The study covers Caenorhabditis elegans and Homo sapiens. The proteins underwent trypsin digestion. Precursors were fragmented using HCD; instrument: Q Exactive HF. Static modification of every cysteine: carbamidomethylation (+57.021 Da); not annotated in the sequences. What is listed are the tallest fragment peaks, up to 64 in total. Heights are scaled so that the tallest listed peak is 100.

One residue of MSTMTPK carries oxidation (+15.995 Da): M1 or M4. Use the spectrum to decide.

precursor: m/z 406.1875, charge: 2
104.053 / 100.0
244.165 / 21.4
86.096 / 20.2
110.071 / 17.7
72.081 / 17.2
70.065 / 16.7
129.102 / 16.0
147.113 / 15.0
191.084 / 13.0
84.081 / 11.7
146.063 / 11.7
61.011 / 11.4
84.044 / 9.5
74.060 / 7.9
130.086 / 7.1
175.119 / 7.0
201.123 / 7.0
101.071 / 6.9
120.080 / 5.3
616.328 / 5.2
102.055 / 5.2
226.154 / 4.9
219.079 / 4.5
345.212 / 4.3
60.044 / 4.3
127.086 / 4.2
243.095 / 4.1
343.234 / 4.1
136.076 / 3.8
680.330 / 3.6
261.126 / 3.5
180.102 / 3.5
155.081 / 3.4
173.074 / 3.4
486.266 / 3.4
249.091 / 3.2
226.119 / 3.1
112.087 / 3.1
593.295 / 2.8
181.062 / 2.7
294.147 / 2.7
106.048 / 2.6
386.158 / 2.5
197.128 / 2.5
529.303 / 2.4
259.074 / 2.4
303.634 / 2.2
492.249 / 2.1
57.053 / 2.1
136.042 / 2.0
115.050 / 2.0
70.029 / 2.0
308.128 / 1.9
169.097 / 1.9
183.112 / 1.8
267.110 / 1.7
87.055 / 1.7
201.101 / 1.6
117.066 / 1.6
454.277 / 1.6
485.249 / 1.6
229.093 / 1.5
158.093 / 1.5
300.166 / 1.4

Compatible with b2 at 219.079, y5 at 593.295 and y6 at 680.330: M4. Not compatible: M1. The residue carrying it is M4: MSTM[+15.9949]TPK.

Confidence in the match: secure, 99%
Fragment assignments: 147.113 [y1] | 244.165 [y2] | 345.212 [y3] | 492.249 [y4] | 593.295 [y5] | 680.330 [y6] | 219.079 [b2] | 129.102 [y1-H2O] | 130.086 [y1-NH3] | 226.154 [y2-H2O] | 616.328 [y6-CH4SO] | 191.084 [a2] | 249.091 [internal TM[+15.9949]] | 60.044 [immonium S] | 70.065 [immonium P] | 74.060 [immonium T] | 84.081 [immonium K-NH3] | 104.053 [immonium M]